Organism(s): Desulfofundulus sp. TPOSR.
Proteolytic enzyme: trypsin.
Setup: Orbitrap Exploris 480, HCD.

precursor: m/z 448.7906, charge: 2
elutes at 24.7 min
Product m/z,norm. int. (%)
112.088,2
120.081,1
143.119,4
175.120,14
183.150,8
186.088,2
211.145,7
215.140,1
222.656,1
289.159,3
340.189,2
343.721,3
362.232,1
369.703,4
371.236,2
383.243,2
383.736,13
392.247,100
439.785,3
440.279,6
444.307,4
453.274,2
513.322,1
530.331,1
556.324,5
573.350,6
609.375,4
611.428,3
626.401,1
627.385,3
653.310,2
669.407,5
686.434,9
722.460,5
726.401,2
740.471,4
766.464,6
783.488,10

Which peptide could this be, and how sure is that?
IPIELRR (confidence 0.99)

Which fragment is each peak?
  175.120 y1
  444.307 y3
  573.350 y4
  686.434 y5
  343.721 y5^2+
  783.488 y6
  392.247 y6^2+
  211.145 b2
  453.274 b4
  722.460 b6
  556.324 y4-NH3
  669.407 y5-NH3
  766.464 y6-NH3
  383.243 y6-H2O^2+
  383.736 y6-NH3^2+
  183.150 a2
  439.785 precursor-H2O^2+
  440.279 precursor-NH3^2+
  340.189 internal PIE
  609.375 internal PIELR
  112.088 immonium R-NH3